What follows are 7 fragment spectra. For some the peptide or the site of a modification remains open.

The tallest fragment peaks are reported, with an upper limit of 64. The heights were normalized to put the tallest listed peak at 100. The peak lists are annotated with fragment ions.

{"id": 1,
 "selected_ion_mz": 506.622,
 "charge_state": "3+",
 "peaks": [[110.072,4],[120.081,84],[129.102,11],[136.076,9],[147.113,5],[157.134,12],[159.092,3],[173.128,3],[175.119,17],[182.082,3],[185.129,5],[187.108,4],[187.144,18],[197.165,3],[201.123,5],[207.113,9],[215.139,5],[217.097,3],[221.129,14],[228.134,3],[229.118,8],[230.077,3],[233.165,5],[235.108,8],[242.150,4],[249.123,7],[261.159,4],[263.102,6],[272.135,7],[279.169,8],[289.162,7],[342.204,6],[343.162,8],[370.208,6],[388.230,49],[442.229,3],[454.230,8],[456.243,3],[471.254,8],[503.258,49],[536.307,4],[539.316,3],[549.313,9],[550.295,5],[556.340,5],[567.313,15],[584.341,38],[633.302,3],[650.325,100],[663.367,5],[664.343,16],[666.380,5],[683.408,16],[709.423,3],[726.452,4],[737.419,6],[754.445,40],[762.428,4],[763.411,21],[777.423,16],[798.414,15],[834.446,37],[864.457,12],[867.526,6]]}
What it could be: no confident match

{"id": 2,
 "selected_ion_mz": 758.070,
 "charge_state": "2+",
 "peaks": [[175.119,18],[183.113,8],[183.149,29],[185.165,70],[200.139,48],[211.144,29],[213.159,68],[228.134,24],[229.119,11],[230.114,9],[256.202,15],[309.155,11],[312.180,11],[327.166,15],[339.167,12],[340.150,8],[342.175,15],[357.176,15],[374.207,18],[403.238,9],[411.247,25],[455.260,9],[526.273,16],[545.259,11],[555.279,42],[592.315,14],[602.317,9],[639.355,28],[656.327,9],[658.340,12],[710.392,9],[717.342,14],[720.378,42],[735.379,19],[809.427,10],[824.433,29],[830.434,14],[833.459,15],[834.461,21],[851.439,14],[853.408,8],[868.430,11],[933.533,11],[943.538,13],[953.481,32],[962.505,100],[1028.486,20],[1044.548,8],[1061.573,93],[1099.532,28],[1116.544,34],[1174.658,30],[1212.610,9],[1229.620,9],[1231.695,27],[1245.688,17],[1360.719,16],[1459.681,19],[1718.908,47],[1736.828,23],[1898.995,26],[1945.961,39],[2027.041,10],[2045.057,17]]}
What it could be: no peptide assigned

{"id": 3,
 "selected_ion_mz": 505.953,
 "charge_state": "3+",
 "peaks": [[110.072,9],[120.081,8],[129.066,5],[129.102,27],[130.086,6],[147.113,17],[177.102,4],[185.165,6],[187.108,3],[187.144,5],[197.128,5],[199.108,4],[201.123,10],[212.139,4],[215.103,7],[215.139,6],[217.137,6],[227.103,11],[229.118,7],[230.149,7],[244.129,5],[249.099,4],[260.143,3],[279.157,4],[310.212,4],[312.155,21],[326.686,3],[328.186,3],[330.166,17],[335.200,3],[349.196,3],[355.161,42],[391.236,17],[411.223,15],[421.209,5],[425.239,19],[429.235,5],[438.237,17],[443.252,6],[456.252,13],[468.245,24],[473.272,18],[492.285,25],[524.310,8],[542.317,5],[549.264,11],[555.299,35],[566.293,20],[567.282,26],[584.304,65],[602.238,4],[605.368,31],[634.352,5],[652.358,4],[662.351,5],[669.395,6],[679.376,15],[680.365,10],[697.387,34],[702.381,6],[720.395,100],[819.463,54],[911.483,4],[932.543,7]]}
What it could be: none found

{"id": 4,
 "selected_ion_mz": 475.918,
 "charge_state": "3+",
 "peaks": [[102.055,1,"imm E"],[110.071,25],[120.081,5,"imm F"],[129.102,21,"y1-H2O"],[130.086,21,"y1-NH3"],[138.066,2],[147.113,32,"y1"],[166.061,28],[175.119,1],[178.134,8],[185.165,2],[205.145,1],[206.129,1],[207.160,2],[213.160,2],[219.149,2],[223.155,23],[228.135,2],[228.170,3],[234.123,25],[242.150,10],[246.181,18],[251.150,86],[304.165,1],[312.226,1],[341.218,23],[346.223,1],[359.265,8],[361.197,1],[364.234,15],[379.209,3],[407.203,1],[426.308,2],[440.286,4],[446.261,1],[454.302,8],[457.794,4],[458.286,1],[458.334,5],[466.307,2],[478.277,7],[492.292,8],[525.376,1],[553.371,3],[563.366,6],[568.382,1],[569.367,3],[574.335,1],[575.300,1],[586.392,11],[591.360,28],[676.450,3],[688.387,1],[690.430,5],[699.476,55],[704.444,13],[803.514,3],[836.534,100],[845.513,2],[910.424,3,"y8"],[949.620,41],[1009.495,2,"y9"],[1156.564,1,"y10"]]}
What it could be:
1) IGVFVGEDKYGNK | 55%
2) IVYNTGGVQTM[Oxidation]VK | 5%
The fragments do not clearly separate these candidates.

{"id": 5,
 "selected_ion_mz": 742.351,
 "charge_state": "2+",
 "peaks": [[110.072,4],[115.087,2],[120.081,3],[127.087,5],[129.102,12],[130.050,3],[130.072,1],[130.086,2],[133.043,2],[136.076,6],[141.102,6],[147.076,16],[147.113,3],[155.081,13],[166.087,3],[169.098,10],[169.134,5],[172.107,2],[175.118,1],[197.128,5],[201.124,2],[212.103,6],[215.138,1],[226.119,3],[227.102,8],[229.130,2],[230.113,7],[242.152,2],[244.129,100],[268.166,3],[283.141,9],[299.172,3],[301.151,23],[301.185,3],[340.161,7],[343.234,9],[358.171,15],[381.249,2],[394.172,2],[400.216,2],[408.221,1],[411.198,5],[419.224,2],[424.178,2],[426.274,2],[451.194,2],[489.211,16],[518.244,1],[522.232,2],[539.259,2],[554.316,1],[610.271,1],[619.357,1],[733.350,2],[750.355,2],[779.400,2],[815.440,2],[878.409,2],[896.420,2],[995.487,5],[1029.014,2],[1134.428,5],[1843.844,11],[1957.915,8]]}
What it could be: no reliable match

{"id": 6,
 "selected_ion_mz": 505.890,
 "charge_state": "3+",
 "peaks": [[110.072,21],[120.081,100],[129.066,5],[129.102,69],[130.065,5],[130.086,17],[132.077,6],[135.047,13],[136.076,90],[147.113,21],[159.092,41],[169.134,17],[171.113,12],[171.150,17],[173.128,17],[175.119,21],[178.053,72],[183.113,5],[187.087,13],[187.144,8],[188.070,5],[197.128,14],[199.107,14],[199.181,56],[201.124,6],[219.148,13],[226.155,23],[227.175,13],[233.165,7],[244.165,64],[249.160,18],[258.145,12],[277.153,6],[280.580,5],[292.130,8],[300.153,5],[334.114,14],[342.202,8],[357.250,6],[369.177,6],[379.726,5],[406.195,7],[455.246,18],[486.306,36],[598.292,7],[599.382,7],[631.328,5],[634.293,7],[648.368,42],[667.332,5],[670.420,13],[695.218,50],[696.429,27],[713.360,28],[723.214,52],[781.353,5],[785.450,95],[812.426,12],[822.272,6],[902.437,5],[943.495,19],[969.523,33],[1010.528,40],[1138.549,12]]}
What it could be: not identified

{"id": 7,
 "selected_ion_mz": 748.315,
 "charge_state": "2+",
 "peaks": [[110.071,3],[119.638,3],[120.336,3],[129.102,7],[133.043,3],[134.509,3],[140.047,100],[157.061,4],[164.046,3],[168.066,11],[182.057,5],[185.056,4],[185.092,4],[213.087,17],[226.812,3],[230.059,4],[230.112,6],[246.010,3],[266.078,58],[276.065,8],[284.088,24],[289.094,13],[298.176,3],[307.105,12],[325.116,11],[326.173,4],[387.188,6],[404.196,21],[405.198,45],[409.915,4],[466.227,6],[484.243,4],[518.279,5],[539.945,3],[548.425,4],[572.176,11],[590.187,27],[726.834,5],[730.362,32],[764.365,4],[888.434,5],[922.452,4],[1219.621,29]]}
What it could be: not identified

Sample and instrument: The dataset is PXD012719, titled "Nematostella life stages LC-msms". The origin of the sample is Nematostella vectensis. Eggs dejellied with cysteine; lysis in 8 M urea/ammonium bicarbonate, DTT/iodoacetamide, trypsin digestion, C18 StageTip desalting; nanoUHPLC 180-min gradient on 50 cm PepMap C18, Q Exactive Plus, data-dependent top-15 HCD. Digestion was done with trypsin. The software merged each recognised isotope cluster into one peak at charge 1.